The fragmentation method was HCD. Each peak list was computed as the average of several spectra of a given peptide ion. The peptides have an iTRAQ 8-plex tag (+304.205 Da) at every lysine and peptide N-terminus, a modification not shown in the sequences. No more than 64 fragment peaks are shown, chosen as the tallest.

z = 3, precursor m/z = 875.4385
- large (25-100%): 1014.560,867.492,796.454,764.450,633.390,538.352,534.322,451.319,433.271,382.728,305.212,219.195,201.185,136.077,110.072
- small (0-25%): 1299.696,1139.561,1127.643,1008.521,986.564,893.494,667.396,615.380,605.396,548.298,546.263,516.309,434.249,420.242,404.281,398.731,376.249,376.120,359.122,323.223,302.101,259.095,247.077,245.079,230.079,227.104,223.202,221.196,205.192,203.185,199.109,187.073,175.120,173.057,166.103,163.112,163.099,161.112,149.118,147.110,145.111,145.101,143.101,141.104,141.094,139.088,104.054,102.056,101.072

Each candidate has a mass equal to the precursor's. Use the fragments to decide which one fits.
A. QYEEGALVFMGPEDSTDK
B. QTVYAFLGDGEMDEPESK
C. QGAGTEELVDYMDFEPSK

Chosen: B (QTVYAFLGDGEMDEPESK).

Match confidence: 99%
Annotated peaks: 101.072 Q immonium, 102.056 E immonium, 104.054 M immonium, 136.077 Y immonium, 173.057 int(GD), 187.073 int(GE), 199.109 int(EP-CO), 227.104 int(EP), 230.079 int(GDG), 245.079 int(DE), 247.077 int(MD), 302.101 int(DGE), 305.212 tag ion, 359.122 int(GDGE), 376.120 int(EMD), 382.728 y4++, 433.271 b1, 451.319 y1, 516.309 b2-H2O, 534.322 b2, 538.352 y2, 605.396 a3, 615.380 b3-H2O, 633.390 b3, 667.396 y3, 764.450 y4, 796.454 b4, 867.492 b5, 893.494 y5, 986.564 a6, 1008.521 y6, 1014.560 b6, 1127.643 b7, 1139.561 y7, 1299.696 b9